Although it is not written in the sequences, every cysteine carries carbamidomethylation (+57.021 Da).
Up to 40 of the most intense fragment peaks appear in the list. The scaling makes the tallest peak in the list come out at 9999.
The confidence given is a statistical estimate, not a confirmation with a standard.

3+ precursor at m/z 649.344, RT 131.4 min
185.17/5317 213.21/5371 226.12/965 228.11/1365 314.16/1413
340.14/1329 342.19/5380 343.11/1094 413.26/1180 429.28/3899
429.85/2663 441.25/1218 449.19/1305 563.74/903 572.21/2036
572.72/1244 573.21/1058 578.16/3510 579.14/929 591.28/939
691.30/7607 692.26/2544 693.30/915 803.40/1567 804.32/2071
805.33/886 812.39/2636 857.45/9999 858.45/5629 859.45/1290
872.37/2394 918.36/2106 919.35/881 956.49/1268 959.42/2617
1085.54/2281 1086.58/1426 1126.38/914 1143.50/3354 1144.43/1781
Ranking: {"LVLSYNLPQNILENCR": "99%"}
PTMs: only the fixed ones
Chemical formula: C85H140N24O26S
Monoisotopic mass: 1945.0091 Da
Intensity explained: 44%
Bonds covered: 8 of 15
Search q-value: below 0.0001
Protein's organism: Mus musculus
Order taken from the database: L1-V2, L3-S4, Y5-L7, P8-Q9, N14-R16
Labelled peaks: 449.19 is y3 | 578.16 is y4 | 691.30 is y5 | 804.32 is y6 | 918.36 is y7 | 1143.50 is y9 | 572.21 is y9^2+ | 213.21 is b2 | 413.26 is b4 | 803.40 is b7 | 185.17 is a2 | 579.14 is y4 M+1 | 692.26 is y5 M+1 | 805.33 is y6 M+1 | 919.35 is y7 M+1 | 1144.43 is y9 M+1

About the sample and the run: The sample is from Mus musculus. Proteins were cut into peptides with trypsin. Precursors were fragmented using HCD; instrument: Orbitrap Fusion Lumos. The fragment scans are low resolution (about ±0.5 m/z).